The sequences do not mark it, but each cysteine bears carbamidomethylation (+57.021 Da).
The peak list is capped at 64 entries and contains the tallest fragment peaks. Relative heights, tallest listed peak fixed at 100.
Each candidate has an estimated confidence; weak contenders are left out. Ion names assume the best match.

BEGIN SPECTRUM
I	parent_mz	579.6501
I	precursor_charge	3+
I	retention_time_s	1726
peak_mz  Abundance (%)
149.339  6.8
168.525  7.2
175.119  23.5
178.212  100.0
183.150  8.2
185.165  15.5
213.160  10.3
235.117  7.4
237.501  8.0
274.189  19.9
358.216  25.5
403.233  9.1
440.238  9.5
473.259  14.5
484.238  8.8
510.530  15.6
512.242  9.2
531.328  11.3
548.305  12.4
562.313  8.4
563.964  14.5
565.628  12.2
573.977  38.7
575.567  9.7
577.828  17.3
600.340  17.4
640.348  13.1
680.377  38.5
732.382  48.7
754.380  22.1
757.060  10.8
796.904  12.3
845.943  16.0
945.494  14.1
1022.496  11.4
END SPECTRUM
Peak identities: {"175.119": "y1 +R", "274.189": "y2 +V", "403.233": "y3 +E", "358.216": "y6++ +GRV", "213.160": "b2 +LV", "732.382": "b13++", "754.380": "y13-NH3++", "185.165": "a2", "573.977": "prec-NH3+++"}
Top hit: LVGGLHRCEGRVEVR
ID confidence: 0.90
Mods: only the fixed ones; Calculated mass: 1735.9264 Da; Intensity explained: 34%; Bond coverage: 5 of 14; Precursor neutral mass: 1735.928 Da; Residues whose order the peaks leave open: L1-V2, G3-E9, G10-V12

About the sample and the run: The specimen is from Macaca mulatta. Conditions of this sample: material: depleted plasma; health: cortical injury of primary motor cortex; time: 14 days after injury (before second infusion). Digestion: trypsin. Acquisition: HCD on Orbitrap Fusion Lumos.